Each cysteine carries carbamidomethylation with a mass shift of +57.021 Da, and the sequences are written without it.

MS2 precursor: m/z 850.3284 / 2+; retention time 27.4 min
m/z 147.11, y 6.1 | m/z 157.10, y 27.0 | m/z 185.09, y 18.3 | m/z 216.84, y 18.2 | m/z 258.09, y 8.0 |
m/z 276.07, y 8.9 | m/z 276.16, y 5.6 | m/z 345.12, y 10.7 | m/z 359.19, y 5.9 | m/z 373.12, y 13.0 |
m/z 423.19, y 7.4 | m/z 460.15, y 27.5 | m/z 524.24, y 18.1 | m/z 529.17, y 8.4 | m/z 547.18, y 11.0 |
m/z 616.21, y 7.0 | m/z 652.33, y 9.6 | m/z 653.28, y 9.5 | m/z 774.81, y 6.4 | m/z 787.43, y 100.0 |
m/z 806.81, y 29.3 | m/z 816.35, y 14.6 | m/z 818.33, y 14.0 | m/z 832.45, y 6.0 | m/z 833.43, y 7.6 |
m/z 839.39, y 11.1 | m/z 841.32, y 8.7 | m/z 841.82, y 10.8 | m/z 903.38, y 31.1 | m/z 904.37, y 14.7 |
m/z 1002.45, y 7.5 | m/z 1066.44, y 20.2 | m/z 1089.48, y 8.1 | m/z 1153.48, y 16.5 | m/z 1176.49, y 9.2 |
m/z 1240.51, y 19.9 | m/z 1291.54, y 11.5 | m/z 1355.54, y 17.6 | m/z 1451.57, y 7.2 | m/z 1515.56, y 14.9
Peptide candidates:
1. SPCDSSYSYETM(ox)EK (0.99)
Modifications: oxidation on M12 | Error: +2.0 ppm | Source protein: Microtubule associated protein 1B (MAP1B, A0A3Q1MTY6) | Measured neutral mass: 1698.642 Da | Residues whose order the peaks leave open: none
Fragment ions:
ion	m/z
y1	147.11
y2	276.16
y3	423.19
y4	524.24
y5	653.28
y6	816.35
y7	903.38
y8	1066.44
y9	1153.48
y10	1240.51
y11	1355.54
y12	1515.56
y13++	806.81
b2	185.09
b3	345.12
b4	460.15
b5	547.18
y3-CH4SO	359.19
y7-CH4SO	839.39
y8-CH4SO	1002.45
y9-CH4SO	1089.48
y11-CH4SO	1291.54
y12-CH4SO	1451.57
y13-CH4SO++	774.81
b5-H2O	529.17
b6-H2O	616.21
a2	157.10
prec-CH4SO++	818.33
prec-H2O++	841.32
prec-NH3++	841.82
PC internal	258.09
CD internal	276.07
PCD internal	373.12

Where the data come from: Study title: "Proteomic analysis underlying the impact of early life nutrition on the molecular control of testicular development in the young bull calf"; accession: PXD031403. organism=Bos taurus. Experimental condition: material: testes parenchyma. The protease used was trypsin. Fragment spectra were generated by HCD and measured on Q Exactive.